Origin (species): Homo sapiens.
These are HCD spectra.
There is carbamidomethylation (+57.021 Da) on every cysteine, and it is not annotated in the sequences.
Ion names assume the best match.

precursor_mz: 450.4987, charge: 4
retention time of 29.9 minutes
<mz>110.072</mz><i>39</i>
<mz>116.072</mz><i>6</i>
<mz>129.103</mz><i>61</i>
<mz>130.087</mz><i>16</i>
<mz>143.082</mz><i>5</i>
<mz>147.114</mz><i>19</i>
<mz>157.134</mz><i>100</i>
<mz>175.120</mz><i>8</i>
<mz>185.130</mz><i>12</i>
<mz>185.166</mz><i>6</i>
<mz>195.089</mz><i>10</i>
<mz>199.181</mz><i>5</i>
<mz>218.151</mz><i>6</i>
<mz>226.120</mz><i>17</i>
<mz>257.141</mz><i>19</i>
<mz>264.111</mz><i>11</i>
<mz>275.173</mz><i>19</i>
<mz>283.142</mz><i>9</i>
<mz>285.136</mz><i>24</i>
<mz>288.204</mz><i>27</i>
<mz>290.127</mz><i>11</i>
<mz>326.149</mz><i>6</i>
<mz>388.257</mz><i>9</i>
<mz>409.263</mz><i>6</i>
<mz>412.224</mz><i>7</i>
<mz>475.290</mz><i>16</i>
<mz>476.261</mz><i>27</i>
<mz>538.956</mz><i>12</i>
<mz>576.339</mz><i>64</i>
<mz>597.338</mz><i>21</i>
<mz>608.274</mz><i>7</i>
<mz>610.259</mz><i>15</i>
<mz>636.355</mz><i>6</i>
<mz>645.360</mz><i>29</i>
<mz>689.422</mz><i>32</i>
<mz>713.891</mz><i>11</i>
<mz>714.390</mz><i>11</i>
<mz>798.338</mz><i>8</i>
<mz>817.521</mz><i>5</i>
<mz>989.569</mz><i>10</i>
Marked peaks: 147.11 is y1, 218.15 is y2, 275.17 is y3, 388.26 is y4, 475.29 is y5, 576.34 is y6, 689.42 is y7, 817.52 is y8, 409.26 is y8++, 989.57 is y10, 645.36 is y14++, 713.89 is y15++, 476.26 is y15+++, 538.96 is y17+++, 185.13 is b2, 129.10 is y1-H2O, 130.09 is y1-NH3, 636.36 is y14-H2O++, 157.13 is a2, 195.09 is int. HG, 326.15 is int. STH, 110.07 is immonium H, 714.39 is y15++ isotope
Shortlist:
1. AISTHGGSVGDKITSLGAK: near certain, 99%
Calculated monoisotopic mass: 1797.9585 Da | Bonds covered: 12 of 18 | From protein: Asialoglycoprotein receptor 2 (ASGR2, P07307) | Protein's organism: Homo sapiens | Neutral mass: 1797.966 Da